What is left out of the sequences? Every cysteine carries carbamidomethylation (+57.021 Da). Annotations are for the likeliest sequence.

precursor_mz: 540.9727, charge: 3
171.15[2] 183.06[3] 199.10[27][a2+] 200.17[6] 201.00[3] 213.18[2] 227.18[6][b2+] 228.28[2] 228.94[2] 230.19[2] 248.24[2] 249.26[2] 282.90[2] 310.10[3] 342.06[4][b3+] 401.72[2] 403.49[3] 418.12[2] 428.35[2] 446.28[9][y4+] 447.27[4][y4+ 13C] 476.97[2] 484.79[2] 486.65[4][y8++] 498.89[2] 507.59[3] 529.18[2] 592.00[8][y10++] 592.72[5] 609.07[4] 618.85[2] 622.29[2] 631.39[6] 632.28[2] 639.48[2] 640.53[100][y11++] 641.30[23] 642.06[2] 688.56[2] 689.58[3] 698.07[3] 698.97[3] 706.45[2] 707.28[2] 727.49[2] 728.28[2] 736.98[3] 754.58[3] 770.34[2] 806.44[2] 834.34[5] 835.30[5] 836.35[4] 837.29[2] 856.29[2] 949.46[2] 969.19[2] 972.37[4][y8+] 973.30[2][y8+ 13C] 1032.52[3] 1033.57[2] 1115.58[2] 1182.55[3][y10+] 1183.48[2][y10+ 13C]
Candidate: LLDPPLHEFLPTTK (confident)
PTMs: none; Calculated monoisotopic mass: 1619.8923 Da; Error: +2.5 ppm; Intensity explained: 52%; Backbone bonds with an ion: 5 of 13; Protein: Pyruvate, phosphate dikinase (ppdK, D6GPQ7)

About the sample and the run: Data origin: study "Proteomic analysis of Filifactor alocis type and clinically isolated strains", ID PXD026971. organism=Filifactor alocis. Experimental condition: material: cells; medium: fastidious anaerobe agar; time: 3 days; extract: tryptic digest (PreOmics iST). The sample was digested using trypsin. Measured on Orbitrap Fusion (HCD). The fragment scans are low resolution (about ±0.5 m/z).